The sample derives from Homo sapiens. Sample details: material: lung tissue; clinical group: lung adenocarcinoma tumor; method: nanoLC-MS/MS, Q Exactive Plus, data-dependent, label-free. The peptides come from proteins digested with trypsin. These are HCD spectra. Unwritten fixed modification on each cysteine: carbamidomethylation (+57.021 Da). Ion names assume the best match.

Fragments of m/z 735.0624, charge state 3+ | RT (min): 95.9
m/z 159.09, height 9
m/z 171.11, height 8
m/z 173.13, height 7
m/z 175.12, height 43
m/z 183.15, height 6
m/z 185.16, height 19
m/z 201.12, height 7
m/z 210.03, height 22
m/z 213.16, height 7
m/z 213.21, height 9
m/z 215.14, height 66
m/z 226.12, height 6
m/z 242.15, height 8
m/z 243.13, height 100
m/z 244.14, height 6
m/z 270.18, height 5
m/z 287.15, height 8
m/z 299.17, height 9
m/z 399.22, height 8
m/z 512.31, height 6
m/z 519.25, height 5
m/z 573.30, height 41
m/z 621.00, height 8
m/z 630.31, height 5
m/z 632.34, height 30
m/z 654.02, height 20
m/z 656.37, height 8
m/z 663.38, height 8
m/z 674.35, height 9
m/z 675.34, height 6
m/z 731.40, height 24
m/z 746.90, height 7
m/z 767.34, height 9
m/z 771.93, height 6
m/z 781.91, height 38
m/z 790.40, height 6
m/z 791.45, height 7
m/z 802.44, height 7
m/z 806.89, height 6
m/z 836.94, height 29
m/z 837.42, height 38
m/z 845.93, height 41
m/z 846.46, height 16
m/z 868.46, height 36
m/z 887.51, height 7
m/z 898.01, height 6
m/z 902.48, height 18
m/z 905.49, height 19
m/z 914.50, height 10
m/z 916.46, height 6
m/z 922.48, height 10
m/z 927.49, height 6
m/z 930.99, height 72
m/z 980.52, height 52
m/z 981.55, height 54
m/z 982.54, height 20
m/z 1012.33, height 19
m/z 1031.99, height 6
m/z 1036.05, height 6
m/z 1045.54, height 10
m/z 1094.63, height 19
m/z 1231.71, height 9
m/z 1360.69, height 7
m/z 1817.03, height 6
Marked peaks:
171.11,int. GI
175.12,y_1
185.16,int. VL-CO
213.16,int. VL
215.14,a_2
242.15,int. IQ
243.13,b_2
270.18,int. VGI
299.17,int. GIQ
399.22,b_4
512.31,b_5
519.25,y_4
621.00,y_16 3+
632.34,y_5
654.02,y_17 3+
731.40,y_6
781.91,y_13 2+
836.94,y_14-H2O 2+
837.42,y_14-NH3 2+
845.93,y_14 2+
868.46,y_7
902.48,y_15 2+
922.48,y_16-NH3 2+
930.99,y_16 2+
980.52,y_17 2+
981.55,y_8
1036.05,y_18-H2O 2+
1094.63,y_9
Proposed peptide: LEVGIQAMEHLIHVLQTDR with an M+1 precursor (confidence 0.90)
Chemical formula: C96H160N28O29S; Theoretical neutral mass: 2201.1627 Da; Explained intensity: 69%; Backbone bonds with an ion: 12 of 18; From protein: General vesicular transport factor p115 (USO1, O60763); Position in protein: 55-73; Observed mass: 2202.165 Da (M+1 peak); Residues the ladder does not order: L1-E2, A7-H10, Q16-D18